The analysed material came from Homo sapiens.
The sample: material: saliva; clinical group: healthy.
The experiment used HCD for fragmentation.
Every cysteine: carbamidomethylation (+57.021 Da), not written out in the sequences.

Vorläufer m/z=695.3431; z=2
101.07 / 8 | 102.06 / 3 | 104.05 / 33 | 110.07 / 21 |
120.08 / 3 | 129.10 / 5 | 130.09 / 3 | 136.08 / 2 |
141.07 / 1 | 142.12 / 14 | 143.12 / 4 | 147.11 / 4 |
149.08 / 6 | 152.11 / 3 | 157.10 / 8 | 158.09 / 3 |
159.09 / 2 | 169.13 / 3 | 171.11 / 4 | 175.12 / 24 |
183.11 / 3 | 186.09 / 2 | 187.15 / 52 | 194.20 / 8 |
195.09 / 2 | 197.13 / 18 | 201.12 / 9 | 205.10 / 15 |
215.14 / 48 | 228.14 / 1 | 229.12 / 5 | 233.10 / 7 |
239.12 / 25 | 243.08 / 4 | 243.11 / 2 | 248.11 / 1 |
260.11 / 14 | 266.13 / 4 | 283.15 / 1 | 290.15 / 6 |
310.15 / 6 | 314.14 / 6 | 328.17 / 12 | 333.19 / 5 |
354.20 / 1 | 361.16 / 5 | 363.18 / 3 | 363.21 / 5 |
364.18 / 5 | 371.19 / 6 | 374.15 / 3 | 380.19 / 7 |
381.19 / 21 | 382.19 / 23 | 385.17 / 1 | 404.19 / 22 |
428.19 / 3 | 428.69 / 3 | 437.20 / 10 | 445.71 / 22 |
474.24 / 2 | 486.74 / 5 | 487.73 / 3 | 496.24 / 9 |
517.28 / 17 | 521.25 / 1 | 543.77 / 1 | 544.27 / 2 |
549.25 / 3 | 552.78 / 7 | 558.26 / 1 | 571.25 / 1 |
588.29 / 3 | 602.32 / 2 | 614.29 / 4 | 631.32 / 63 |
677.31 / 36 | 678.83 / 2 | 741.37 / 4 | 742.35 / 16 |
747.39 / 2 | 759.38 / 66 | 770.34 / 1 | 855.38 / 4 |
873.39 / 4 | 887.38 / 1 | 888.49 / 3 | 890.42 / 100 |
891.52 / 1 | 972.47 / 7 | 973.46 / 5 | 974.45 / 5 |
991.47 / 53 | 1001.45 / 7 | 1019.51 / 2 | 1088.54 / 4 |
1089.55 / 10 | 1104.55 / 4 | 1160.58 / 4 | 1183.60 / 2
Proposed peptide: [+42.0106]-EKVTMQNLNDR - 0.75; or EK[+42.0106]VTMQNLNDR - 0.15
Too few site-determining ions to place the modification firmly.
Measured neutral mass: 1388.672 Da
Fragment annotation, assuming the first: {"175.12": "y(1)", "290.15": "y(2)", "404.19": "y(3)", "517.28": "y(4)", "890.42": "y(7)", "445.71": "y(7)²⁺", "991.47": "y(8)", "496.24": "y(8)²⁺", "631.32": "b(5)", "759.38": "b(6)", "380.19": "b(6)²⁺", "158.09": "y(1)-NH3", "873.39": "y(7)-NH3", "437.20": "y(7)-NH3²⁺", "973.46": "y(8)-H2O", "974.45": "y(8)-NH3", "487.73": "y(8)-NH3²⁺", "614.29": "b(5)-NH3", "741.37": "b(6)-H2O", "742.35": "b(6)-NH3", "371.19": "b(6)-H2O²⁺", "428.69": "b(7)-NH3²⁺", "183.11": "internal VT-H2O", "201.12": "internal VT", "205.10": "internal TM-CO", "228.14": "internal NL", "233.10": "internal TM", "243.11": "internal QN", "260.11": "internal MQ", "361.16": "internal TMQ", "374.15": "internal MQN", "101.07": "imm. Q", "102.06": "imm. E", "104.05": "imm. M"}